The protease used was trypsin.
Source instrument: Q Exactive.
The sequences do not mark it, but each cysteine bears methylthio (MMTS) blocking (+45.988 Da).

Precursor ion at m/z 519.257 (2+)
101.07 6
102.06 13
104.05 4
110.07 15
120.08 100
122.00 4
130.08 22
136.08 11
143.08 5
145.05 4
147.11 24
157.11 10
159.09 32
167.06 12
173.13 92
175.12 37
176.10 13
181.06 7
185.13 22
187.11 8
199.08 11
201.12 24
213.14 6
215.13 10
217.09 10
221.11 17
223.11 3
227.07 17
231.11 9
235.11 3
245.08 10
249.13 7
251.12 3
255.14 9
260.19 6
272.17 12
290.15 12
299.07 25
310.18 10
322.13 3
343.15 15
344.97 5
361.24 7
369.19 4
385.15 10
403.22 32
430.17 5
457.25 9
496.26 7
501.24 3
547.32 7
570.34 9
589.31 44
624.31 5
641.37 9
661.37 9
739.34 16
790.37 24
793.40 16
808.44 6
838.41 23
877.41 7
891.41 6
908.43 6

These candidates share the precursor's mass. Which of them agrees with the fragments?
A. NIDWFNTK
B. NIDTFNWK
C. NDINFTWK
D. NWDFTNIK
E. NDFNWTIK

E, that is, NDFNWTIK. b and y ions matched in the spectrum: 3 for A, 2 for B, 3 for C, 4 for D and 7 for E.

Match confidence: 0.99
Labelled peaks: 147.11 = y1; 260.19 = y2; 361.24 = y3; 547.32 = y4; 661.37 = y5; 808.44 = y6; 891.41 = b7; 120.08 = imm F; 159.09 = imm W